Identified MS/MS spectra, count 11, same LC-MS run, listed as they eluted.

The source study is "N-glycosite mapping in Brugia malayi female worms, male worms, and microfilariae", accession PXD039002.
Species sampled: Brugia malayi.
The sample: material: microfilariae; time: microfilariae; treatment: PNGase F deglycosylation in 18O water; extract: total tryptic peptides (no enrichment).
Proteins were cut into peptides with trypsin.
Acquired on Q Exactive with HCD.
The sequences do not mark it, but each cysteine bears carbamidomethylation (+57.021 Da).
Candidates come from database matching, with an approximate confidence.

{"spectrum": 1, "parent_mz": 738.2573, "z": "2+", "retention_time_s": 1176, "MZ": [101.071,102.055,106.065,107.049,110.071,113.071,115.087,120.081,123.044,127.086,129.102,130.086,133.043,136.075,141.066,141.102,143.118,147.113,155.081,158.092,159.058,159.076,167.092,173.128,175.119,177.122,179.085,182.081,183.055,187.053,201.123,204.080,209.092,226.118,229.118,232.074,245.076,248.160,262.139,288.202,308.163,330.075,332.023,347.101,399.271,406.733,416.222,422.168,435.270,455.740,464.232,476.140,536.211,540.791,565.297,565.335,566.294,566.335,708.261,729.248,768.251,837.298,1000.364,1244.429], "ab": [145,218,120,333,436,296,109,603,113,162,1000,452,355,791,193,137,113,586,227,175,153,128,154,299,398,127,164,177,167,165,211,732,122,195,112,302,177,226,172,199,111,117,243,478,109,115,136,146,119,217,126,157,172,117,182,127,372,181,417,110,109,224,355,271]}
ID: CADEYEGDNCDK
Estimated confidence: 0.99
Calculated mass: 1474.4977 Da | Error: +1.6 ppm | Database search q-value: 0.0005
Ion assignments:
  102.055 E immonium
  129.102 y1-H2O
  130.086 y1-NH3
  133.043 a1
  136.075 Y immonium
  147.113 y1
  204.080 a2
  232.074 b2
  262.139 y2
  347.101 b3
  422.168 y3
  476.140 b4
  536.211 y4
  708.261 y6
  729.248 precursor-H2O²⁺
  768.251 b6
  837.298 y7
  1000.364 y8
  1244.429 y10

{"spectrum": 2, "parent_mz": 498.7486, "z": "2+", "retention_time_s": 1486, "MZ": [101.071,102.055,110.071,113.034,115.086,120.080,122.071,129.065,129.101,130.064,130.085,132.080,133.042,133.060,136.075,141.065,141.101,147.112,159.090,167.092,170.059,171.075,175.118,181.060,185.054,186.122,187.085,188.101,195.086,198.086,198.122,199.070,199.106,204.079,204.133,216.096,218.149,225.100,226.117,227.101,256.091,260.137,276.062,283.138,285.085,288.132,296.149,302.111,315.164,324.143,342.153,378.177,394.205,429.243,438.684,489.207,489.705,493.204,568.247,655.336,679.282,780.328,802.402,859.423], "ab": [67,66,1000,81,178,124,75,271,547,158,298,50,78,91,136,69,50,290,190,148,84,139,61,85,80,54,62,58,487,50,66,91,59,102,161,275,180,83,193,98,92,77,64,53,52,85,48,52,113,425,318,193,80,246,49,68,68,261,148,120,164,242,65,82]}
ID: HGFPEPQGK
Estimated confidence: 0.99
Calculated mass: 995.4825 Da | Error: +0.2 ppm | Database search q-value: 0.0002
Ion assignments:
  101.071 Q immonium
  102.055 E immonium
  110.071 H immonium
  120.080 F immonium
  129.101 y1-H2O
  130.085 y1-NH3
  147.112 y1
  167.092 a2
  186.122 y2-H2O
  195.086 b2
  198.122 internal PQ-CO
  199.106 internal PE-CO
  204.133 y2
  226.117 internal PQ
  227.101 internal PE
  283.138 internal PQG
  315.164 y3-NH3
  324.143 b3-H2O
  342.153 b3
  429.243 y4
  568.247 b5
  655.336 y6
  802.402 y7
  859.423 y8

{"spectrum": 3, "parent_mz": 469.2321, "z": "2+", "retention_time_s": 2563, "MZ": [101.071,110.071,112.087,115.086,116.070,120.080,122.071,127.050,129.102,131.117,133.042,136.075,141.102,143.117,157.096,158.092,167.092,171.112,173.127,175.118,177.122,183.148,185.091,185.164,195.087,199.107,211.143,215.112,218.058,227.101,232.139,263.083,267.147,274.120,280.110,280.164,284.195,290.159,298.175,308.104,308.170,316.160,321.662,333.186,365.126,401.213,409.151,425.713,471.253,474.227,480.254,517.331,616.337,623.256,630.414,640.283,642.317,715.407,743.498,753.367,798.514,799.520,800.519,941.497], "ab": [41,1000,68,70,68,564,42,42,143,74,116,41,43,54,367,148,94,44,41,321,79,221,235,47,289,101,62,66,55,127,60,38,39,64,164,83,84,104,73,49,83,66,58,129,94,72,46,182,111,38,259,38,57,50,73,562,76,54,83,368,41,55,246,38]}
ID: SPLCFTGR
Estimated confidence: 0.99
Calculated mass: 936.4487 Da | Error: +1.0 ppm | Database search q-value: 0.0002
Ion assignments:
  112.087 R-NH3 immonium
  120.080 F immonium
  133.042 C(cam) immonium
  157.096 a2
  158.092 y1-NH3
  175.118 y1
  183.148 internal PL-CO
  185.091 b2
  211.143 internal PL
  215.112 y2-NH3
  232.139 y2
  274.120 internal LC
  280.110 internal CF-CO
  280.164 b3-H2O
  298.175 b3
  308.104 internal CF
  316.160 y3-NH3
  333.186 y3
  409.151 internal CFT
  425.713 y7²⁺
  480.254 y4
  623.256 y5-NH3
  640.283 y5
  753.367 y6

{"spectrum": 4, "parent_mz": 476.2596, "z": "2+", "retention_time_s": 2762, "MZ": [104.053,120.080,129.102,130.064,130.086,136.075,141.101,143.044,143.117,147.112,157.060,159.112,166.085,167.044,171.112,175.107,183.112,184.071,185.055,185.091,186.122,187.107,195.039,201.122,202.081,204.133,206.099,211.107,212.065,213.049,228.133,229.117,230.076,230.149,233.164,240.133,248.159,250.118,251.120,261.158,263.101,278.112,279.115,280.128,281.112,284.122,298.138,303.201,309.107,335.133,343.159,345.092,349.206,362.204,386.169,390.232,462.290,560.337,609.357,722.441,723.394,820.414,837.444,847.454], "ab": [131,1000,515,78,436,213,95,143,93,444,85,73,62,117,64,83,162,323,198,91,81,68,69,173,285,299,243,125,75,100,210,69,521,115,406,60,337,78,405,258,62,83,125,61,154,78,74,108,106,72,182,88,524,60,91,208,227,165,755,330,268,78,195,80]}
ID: NDIFITTK
Estimated confidence: 0.99
Calculated mass: 950.5073 Da | Error: -2.8 ppm | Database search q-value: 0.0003
Ion assignments:
  120.080 F immonium
  129.102 y1-H2O
  130.086 y1-NH3
  147.112 y1
  201.122 internal DI-CO
  202.081 a2
  212.065 b2-H2O
  213.049 b2-NH3
  229.117 internal DI
  230.076 b2
  230.149 y2-H2O
  233.164 internal IF-CO
  248.159 y2
  261.158 internal IF
  343.159 b3
  349.206 y3
  362.204 internal FIT
  462.290 y4
  609.357 y5
  722.441 y6
Looks chimeric with: INYGISVGK, charge 2, m/z 475.77; its peaks: y2 204.133, b2 228.133, y3 303.201, y4 390.232, y6 560.337, y8 837.444

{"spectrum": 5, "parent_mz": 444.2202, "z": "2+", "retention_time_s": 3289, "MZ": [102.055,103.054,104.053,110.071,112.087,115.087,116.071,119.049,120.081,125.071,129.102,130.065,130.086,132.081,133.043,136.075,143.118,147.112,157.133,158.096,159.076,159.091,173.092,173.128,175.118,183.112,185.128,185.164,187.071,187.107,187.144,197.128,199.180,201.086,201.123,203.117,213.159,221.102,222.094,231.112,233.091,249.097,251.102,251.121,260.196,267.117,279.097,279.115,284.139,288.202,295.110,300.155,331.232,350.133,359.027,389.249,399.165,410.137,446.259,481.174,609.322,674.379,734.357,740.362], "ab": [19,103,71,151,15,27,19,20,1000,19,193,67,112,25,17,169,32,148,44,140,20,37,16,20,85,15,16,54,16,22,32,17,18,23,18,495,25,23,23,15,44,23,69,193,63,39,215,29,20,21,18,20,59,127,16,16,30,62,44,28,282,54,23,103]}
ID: FMYDALK
Estimated confidence: 0.99
Calculated mass: 886.4259 Da | Error: -0.0 ppm | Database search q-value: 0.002
Ion assignments:
  104.053 M immonium
  120.081 F immonium
  129.102 y1-H2O
  130.086 y1-NH3
  136.075 Y immonium
  147.112 y1
  157.133 internal AL-CO
  159.076 internal DA-CO
  185.128 internal AL
  187.071 internal DA
  251.102 internal YD-CO
  251.121 a2
  260.196 y2
  267.117 internal MY-CO
  279.097 internal YD
  279.115 b2
  295.110 internal MY
  300.155 internal DAL
  331.232 y3
  350.133 internal YDA
  410.137 internal MYD
  446.259 y4
  481.174 internal MYDA
  609.322 y5
  740.362 y6

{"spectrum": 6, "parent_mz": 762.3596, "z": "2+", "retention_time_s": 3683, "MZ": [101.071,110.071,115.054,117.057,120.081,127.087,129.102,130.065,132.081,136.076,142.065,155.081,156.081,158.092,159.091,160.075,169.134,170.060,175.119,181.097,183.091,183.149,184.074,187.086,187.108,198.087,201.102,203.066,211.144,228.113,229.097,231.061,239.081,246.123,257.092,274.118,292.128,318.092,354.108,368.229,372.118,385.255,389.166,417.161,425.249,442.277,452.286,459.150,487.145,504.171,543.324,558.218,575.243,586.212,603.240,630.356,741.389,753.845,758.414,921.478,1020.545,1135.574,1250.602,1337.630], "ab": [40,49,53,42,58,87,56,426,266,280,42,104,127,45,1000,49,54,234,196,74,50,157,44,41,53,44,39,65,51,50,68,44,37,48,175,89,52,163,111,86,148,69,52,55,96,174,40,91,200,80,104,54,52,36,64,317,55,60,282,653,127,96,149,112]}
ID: WSDDVYQSTGPIR
Estimated confidence: 0.99
Calculated mass: 1522.7052 Da | Error: -0.4 ppm | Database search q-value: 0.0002
Ion assignments:
  101.071 Q immonium
  127.087 internal GP-CO
  136.076 Y immonium
  155.081 internal GP
  158.092 y1-NH3
  159.091 W immonium
  175.119 y1
  183.149 internal PI-CO
  203.066 internal SD
  211.144 internal PI
  231.061 internal DD
  246.123 a2
  274.118 b2
  292.128 internal YQ
  318.092 internal SDD
  368.229 y3-NH3
  385.255 y3
  417.161 internal SDDV
  425.249 y4-NH3
  442.277 y4
  504.171 b4
  543.324 y5
  575.243 a5
  603.240 b5
  630.356 y6
  741.389 y7-NH3
  753.845 precursor-NH3²⁺
  758.414 y7
  921.478 y8
  1020.545 y9
  1135.574 y10
  1250.602 y11
  1337.630 y12

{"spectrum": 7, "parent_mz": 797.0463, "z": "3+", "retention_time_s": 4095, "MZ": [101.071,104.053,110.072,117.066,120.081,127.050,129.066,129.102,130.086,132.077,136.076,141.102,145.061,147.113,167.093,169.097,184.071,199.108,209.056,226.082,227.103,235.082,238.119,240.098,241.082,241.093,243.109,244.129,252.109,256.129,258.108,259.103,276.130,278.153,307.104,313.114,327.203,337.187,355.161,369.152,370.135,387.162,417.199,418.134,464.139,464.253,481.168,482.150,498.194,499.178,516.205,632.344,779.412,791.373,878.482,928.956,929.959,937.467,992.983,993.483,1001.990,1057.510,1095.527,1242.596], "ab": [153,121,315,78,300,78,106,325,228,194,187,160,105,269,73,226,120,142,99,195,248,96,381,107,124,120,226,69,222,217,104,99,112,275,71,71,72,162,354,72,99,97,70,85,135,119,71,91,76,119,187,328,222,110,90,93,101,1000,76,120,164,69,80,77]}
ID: GSNQEPEQINHNYVFPASVMK
Estimated confidence: 0.99
Calculated mass: 2388.1168 Da | Error: +0.1 ppm | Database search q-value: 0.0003
Ion assignments:
  101.071 Q immonium
  104.053 M immonium
  110.072 H immonium
  117.066 a2
  120.081 F immonium
  127.050 b2-H2O
  129.102 y1-H2O
  130.086 y1-NH3
  136.076 Y immonium
  141.102 internal PA-CO
  145.061 b2
  147.113 y1
  169.097 internal PA
  199.108 internal EP-CO
  227.103 internal EP
  238.119 internal PAS-H2O
  240.098 internal QE-H2O
  241.093 b3-H2O
  243.109 internal NQ
  252.109 internal NH
  256.129 internal PAS
  258.108 internal QE
  259.103 b3
  278.153 y2
  355.161 internal QEP
  369.152 b4-H2O
  370.135 b4-NH3
  387.162 b4
  464.253 y4
  498.194 b5-H2O
  499.178 b5-NH3
  516.205 b5
  632.344 y6
  779.412 y7
  791.373 precursor-NH3³⁺
  878.482 y8
  928.956 y16-NH3²⁺
  937.467 y16²⁺
  992.983 y17-H2O²⁺
  993.483 y17-NH3²⁺
  1001.990 y17²⁺
  1057.510 y18-NH3²⁺

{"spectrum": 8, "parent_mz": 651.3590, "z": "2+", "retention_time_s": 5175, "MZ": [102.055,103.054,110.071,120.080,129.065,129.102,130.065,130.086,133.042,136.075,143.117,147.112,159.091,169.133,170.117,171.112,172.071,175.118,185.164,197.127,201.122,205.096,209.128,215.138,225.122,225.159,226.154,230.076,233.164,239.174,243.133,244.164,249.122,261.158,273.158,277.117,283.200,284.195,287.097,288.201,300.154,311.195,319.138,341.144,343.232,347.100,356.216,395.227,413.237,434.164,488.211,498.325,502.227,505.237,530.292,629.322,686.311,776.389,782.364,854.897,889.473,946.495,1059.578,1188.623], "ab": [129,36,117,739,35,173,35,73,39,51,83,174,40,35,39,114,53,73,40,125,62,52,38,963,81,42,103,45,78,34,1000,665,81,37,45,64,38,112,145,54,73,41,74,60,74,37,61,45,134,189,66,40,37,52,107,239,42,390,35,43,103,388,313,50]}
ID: IEIGLFGNDVPK
Estimated confidence: 0.99
Calculated mass: 1300.7027 Da | Error: +0.6 ppm | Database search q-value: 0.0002
Ion assignments:
  102.055 E immonium
  120.080 F immonium
  129.102 y1-H2O
  130.086 y1-NH3
  143.117 internal IG-CO
  147.112 y1
  169.133 internal VP-CO
  171.112 internal IG
  172.071 internal GN
  197.127 internal VP
  205.096 internal FG
  215.138 a2
  225.122 b2-H2O
  226.154 y2-H2O
  230.076 internal ND
  233.164 internal LF-CO
  243.133 b2
  244.164 y2
  261.158 internal LF
  284.195 internal IGL
  287.097 internal GND
  300.154 internal EIG
  319.138 internal FGN
  343.232 y3
  356.216 b3
  395.227 b4-H2O
  413.237 b4
  434.164 internal FGND
  530.292 y10²⁺
  629.322 y6
  776.389 y7
  889.473 y8
  946.495 y9
  1059.578 y10
  1188.623 y11

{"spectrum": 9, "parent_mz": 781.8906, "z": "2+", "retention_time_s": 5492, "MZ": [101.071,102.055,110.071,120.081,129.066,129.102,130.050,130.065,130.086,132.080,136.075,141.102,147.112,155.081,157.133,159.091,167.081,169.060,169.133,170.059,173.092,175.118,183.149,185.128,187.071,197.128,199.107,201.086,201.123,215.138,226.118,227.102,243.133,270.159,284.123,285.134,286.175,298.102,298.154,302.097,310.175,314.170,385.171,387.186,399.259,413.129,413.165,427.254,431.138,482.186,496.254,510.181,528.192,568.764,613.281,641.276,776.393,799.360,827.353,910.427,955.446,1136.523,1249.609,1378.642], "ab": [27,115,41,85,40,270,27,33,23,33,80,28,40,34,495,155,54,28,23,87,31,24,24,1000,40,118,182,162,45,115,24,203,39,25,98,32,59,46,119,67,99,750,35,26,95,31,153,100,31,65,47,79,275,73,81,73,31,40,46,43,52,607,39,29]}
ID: IAEIPEGEDIWKY
Estimated confidence: 0.99
Calculated mass: 1561.7664 Da | Error: +0.1 ppm | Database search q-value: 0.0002
Ion assignments:
  102.055 E immonium
  136.075 Y immonium
  157.133 a2
  159.091 W immonium
  169.060 internal EG-H2O
  173.092 internal AE-CO
  185.128 b2
  187.071 internal EG
  199.107 internal PE-CO
  201.086 internal AE
  215.138 internal EI-CO
  227.102 internal PE
  243.133 internal EI
  284.123 internal PEG
  286.175 a3
  302.097 internal GED
  310.175 y2
  314.170 b3
  399.259 a4
  413.165 internal PEGE
  427.254 b4
  431.138 internal EGED
  496.254 y3
  528.192 internal PEGED
  568.764 y9²⁺
  641.276 internal PEGEDI
  910.427 y7
  1136.523 y9
  1249.609 y10
  1378.642 y11

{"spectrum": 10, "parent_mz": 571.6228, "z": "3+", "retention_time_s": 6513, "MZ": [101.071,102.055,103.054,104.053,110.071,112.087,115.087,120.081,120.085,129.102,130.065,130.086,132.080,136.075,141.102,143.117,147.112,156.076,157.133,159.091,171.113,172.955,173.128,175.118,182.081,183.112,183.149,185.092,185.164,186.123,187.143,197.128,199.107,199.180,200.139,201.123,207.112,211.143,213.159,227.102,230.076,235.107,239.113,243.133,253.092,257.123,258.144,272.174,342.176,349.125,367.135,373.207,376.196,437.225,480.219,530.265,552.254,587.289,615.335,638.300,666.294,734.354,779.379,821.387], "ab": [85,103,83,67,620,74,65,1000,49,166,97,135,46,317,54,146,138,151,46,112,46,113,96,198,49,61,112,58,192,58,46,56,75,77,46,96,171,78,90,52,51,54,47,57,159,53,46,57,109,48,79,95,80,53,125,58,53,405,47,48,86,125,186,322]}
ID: WIHDNIISFGGNPSR
Estimated confidence: 0.99
Calculated mass: 1711.8431 Da | Error: +2.1 ppm | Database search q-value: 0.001
Ion assignments:
  110.071 H immonium
  112.087 R-NH3 immonium
  120.081 F immonium
  159.091 W immonium
  173.128 internal IS-CO
  175.118 y1
  183.112 internal IS-H2O
  185.092 internal PS
  201.123 internal IS
  207.112 internal SF-CO
  230.076 internal DN
  235.107 internal SF
  253.092 internal HD
  257.123 y5-NH3²⁺
  272.174 a2
  342.176 y3-NH3
  367.135 internal HDN
  437.225 b3
  480.219 internal IHDN
  530.265 y5
  552.254 b4
  587.289 y6
  638.300 a5
  666.294 b5
  734.354 y7
  779.379 b6
  821.387 y8

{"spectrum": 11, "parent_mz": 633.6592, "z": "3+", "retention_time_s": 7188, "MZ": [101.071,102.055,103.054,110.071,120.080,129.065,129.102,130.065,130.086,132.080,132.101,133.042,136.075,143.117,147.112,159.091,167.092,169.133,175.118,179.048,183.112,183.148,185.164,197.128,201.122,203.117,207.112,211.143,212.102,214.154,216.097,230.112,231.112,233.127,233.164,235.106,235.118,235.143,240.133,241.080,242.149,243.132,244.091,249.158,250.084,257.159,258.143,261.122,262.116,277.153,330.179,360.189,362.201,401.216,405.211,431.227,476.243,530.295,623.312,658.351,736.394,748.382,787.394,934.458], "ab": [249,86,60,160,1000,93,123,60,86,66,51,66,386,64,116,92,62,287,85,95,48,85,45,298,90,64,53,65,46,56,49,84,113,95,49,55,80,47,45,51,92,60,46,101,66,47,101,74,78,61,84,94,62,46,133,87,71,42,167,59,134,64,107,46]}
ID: VPVYAQEFTQIFNSQK
Estimated confidence: 0.99
Calculated mass: 1897.9574 Da | Error: -0.9 ppm | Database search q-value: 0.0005
Ion assignments:
  101.071 Q immonium
  102.055 E immonium
  120.080 F immonium
  129.102 y1-H2O
  130.086 y1-NH3
  136.075 Y immonium
  147.112 y1
  169.133 a2
  197.128 b2
  207.112 internal YA-CO
  214.154 internal QI-CO
  216.097 internal SQ
  230.112 y4-NH3²⁺
  235.106 internal YA
  242.149 internal QI
  257.159 y2-H2O
  258.143 y2-NH3
  262.116 internal FN
  360.189 y6-NH3²⁺
  362.201 y3
  431.227 internal PVYA
  476.243 y4
  530.295 b5
  623.312 y5
  658.351 b6
  736.394 y6
  787.394 b7
  934.458 b8